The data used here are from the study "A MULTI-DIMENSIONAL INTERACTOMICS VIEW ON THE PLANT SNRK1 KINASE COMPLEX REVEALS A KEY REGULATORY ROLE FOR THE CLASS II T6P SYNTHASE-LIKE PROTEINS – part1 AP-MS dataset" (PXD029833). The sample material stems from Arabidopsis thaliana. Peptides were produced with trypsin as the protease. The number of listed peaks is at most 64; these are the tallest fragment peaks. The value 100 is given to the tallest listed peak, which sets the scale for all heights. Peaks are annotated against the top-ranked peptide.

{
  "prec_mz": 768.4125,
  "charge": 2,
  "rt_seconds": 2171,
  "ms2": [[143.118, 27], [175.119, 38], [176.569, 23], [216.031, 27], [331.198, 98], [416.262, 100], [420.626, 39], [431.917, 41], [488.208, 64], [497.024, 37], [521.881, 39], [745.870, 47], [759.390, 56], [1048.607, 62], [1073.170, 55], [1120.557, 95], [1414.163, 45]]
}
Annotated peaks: 175.119 -> y1 +R, 416.262 -> y3 +LQ, 1048.607 -> y8, 488.208 -> b4, 1120.557 -> b9
Assignment: TRDDKYLLDLQR
Reliability: 0.90
Modifications: none; Chemical formula: C66H110N20O22; Theoretical neutral mass: 1534.8104 Da; Mass error: +0.1 ppm; Matched intensity: 40%; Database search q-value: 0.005; Precursor neutral mass: 1534.810 Da; Order not fixed by the main ion series: T1-D4, K5-D9, L10-Q11